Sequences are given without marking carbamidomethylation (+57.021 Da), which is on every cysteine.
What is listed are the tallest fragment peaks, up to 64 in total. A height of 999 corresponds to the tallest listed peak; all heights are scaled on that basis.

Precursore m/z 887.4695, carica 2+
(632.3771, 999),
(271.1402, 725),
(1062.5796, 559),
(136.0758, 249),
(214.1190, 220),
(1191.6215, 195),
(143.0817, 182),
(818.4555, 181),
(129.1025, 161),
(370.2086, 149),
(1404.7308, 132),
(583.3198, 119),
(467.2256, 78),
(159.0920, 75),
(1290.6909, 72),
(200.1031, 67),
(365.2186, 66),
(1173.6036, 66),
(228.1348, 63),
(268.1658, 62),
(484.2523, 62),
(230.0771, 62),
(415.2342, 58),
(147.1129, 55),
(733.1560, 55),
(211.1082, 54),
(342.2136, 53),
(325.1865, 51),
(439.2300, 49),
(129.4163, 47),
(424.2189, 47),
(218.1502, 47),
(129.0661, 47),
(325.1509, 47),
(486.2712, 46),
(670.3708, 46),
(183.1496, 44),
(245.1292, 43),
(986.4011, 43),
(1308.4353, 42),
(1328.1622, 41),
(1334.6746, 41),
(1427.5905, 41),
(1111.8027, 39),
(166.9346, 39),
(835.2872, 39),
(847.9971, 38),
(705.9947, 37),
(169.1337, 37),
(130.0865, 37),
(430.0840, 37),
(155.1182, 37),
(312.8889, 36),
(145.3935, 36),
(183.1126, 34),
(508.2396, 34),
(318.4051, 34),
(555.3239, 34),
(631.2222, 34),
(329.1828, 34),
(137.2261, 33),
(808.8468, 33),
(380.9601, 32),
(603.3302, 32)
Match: AAQVNVEPFWPGLFAK
ID confidence: 99%
Modified residues: none
Bond coverage: 11 of 15
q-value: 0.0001
Neutral mass: 1772.924 Da
Interpreted peaks:
y1-H2O 129.10
y1-NH3 130.09
b2 143.08
y1 147.11
imm W 159.09
internal-AQ 200.10
internal-VN 214.12
y2 218.15
internal-QV 228.13
internal-PF 245.13
internal-PGL 268.17
b3 271.14
a4 342.21
y3 365.22
b4 370.21
internal-PGLF 415.23
b5-NH3 467.23
b5 484.25
internal-PGLFA 486.27
a6 555.32
b6 583.32
y6 632.38
y7 818.46
y9 1062.58
y10-H2O 1173.60
y10 1191.62
y11 1290.69
y12 1404.73

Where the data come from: The peptides come from proteins digested with trypsin. MS instrument: Q Exactive.